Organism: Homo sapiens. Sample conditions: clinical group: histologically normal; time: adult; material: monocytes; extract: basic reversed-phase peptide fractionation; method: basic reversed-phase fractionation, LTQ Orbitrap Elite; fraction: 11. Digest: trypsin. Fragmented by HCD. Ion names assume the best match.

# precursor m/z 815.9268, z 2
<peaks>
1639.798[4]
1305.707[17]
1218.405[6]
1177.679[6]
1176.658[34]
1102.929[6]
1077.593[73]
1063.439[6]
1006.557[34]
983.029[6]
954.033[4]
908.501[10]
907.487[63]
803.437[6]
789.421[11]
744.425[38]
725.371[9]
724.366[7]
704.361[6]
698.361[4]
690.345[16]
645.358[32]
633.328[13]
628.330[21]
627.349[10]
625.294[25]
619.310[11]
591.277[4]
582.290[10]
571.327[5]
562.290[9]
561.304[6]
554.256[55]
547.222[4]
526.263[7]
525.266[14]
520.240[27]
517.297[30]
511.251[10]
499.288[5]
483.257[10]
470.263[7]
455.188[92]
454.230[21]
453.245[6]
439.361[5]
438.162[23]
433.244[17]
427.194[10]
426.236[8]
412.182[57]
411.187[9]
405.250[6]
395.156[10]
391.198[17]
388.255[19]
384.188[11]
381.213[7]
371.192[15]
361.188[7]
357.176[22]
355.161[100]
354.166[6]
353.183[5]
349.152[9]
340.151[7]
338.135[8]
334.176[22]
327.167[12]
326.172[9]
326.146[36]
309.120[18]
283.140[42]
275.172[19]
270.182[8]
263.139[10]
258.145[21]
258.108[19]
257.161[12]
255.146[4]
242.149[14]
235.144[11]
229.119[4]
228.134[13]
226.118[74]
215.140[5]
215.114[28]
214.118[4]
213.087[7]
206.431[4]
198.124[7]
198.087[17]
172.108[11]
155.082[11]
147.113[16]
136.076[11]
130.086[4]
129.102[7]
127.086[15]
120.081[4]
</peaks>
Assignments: 129.102: y1-H2O, 130.086: y1-NH3, 136.076: imm Y, 147.113: y1, 198.087: b2, 198.124: int(PQ-CO), 226.118: int(PQ), 228.134: int(VQ), 229.119: int(EV), 235.144: int(VY-CO), 242.149: int(LQ), 257.161: y2-H2O, 258.108: int(QE), 258.145: y2-NH3, 263.139: int(VY), 270.182: int(VAV), 275.172: y2, 309.120: b3-NH3, 326.146: b3, 334.176: int(AVY), 353.183: int(QEL-H2O), 355.161: int(PQE), 357.176: int(QEV), 371.192: int(QEL), 388.255: y3, 391.198: int(YVQ), 427.194: a4, 433.244: int(VAVY), 438.162: b4-NH3, 454.230: int(PQEV), 455.188: b4, 470.263: int(VQEL), 499.288: y4-H2O, 517.297: y4, 520.240: int(YVQE), 525.266: int(PQEVA), 526.263: a5, 554.256: b5, 625.294: b6, 627.349: y5-H2O, 628.330: y5-NH3, 645.358: y5, 724.366: b7, 744.425: y6, 907.487: y7, 1006.557: y8, 1077.593: y9, 1176.658: y10, 1305.707: y11
Sequence: [+43.0058]-GPQEVAVYVQELQK (almost certain)
PTMs: carbamylation on the N-terminus
Elemental formula: C72H115N19O24
Monoisotopic mass: 1629.8362 Da
Share of listed intensity explained: 71%
Cleavages seen: 12 of 13
Source protein: Early endosome antigen 1 (EEA1, Q15075)
Neutral mass: 1629.839 Da
Stretches of unproven order: G1-P2